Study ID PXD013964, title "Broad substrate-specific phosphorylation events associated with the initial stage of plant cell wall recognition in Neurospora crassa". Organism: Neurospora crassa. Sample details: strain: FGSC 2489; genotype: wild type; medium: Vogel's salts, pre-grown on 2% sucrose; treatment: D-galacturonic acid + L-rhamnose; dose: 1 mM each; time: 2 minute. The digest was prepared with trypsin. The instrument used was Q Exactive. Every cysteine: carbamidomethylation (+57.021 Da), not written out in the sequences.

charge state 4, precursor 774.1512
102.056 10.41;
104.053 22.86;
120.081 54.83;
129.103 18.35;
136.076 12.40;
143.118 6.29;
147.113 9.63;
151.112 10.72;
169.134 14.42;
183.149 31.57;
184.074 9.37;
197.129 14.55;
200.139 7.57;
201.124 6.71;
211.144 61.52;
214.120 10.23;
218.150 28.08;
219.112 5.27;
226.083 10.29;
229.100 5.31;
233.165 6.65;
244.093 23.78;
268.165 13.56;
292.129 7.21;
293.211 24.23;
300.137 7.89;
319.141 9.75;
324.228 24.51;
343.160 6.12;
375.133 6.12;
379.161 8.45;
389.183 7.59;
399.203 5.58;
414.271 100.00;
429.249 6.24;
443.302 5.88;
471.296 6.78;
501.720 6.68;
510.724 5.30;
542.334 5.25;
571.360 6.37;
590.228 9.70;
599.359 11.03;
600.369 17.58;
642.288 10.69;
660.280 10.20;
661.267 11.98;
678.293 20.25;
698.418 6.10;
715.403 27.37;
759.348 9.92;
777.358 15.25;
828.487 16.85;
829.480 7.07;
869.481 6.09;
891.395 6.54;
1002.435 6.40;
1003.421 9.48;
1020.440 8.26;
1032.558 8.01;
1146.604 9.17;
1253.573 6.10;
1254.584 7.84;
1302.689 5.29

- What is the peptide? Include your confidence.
  QYSPMAVNEMVPLIFAGVNGFLDSVPVAK - 99%

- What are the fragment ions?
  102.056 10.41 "Imm-E";
104.053 22.86 "Imm-M";
120.081 54.83 "Imm-F";
129.103 18.35 "y1-H2O+";
136.076 12.40 "Imm-Y";
143.118 6.29 "?";
147.113 9.63 "y1+";
151.112 10.72 "?";
169.134 14.42 "int VP-CO";
183.149 31.57 "int PL-CO";
184.074 9.37 "?";
197.129 14.55 "int VP";
200.139 7.57 "y2-H2O+";
201.124 6.71 "y2-NH3+";
211.144 61.52 "int PL";
214.120 10.23 "int VN";
218.150 28.08 "y2+";
219.112 5.27 "int FA";
226.083 10.29 "int NE-H2O";
229.100 5.31 "int PM";
233.165 6.65 "?";
244.093 23.78 "int NE";
268.165 13.56 "int PVA";
292.129 7.21 "b2+";
293.211 24.23 "?";
300.137 7.89 "int PMA";
319.141 9.75 "int NGF";
324.228 24.51 "int PLI";
343.160 6.12 "int VNE";
375.133 6.12 "int NEM";
379.161 8.45 "b3+";
389.183 7.59 "?";
399.203 5.58 "int PMAV";
414.271 100.00 "y4+";
429.249 6.24 "?";
443.302 5.88 "?";
471.296 6.78 "int PLIF";
501.720 6.68 "?";
510.724 5.30 "?";
542.334 5.25 "int PLIFA";
571.360 6.37 "?";
590.228 9.70 "b5-NH3+";
599.359 11.03 "int PLIFAG";
600.369 17.58 "y6+";
642.288 10.69 "int PMAVNE";
660.280 10.20 "b6-H2O+";
661.267 11.98 "b6-NH3+";
678.293 20.25 "b6+";
698.418 6.10 "?";
715.403 27.37 "y7+";
759.348 9.92 "b7-H2O+";
777.358 15.25 "b7+";
828.487 16.85 "y8+";
829.480 7.07 "?";
869.481 6.09 "?";
891.395 6.54 "b8+";
1002.435 6.40 "b9-H2O+";
1003.421 9.48 "b9-NH3+";
1020.440 8.26 "b9+";
1032.558 8.01 "y10+";
1146.604 9.17 "y11+";
1253.573 6.10 "?";
1254.584 7.84 "?";
1302.689 5.29 "y13+"

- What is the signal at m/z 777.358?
  m/z 777.358 represents b7+, namely the first 7 residues (QYSPMAV), charge 1+.